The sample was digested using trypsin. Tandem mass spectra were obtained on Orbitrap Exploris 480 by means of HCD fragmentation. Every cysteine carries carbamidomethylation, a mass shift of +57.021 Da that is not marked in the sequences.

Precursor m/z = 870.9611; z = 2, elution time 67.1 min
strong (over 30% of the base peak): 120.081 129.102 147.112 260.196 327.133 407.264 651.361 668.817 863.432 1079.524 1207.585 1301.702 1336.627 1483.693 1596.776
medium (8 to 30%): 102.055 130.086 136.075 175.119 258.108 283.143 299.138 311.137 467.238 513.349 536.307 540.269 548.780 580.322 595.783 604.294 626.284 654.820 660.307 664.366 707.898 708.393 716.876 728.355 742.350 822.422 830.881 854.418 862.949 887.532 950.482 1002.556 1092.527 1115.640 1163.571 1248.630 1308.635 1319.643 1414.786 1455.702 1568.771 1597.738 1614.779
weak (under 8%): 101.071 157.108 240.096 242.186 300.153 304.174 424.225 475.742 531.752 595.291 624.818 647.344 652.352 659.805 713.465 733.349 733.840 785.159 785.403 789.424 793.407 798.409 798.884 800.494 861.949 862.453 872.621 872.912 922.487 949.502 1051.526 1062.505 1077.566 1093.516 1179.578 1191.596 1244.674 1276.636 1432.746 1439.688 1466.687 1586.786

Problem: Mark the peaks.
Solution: 175.119: y1; 513.349: y4; 713.465: y6; 800.494: y7; 887.532: y8; 1002.556: y9; 1115.640: y10; 1244.674: y11; 1301.702: y12; 651.361: y12^2+; 1414.786: y13; 707.898: y13^2+; 789.424: y14^2+; 327.133: b2; 626.284: b5; 157.108: y1-18; 299.138: a2; 861.949: precursor-18^2+; 862.453: precursor-17^2+; 102.055: imm. E; 136.075: imm. Y

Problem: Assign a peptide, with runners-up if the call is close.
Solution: YYIGEIDSSTVPLKR (confidence 0.99)
Probable second peptide in the scan: RFYLAGNQEQEFLK [z=2] - 147.112: y1; 260.196: y2; 304.174: b2; 407.264: y3; 467.238: b3; 536.307: y4; 580.322: b4; 664.366: y5; 793.407: y6; 822.422: b7; 950.482: b8; 1079.524: b9; 1092.527: y9; 1163.571: y10; 1207.585: b10; 1336.627: b11; 1483.693: b12; 1586.786: y13; 1596.776: b13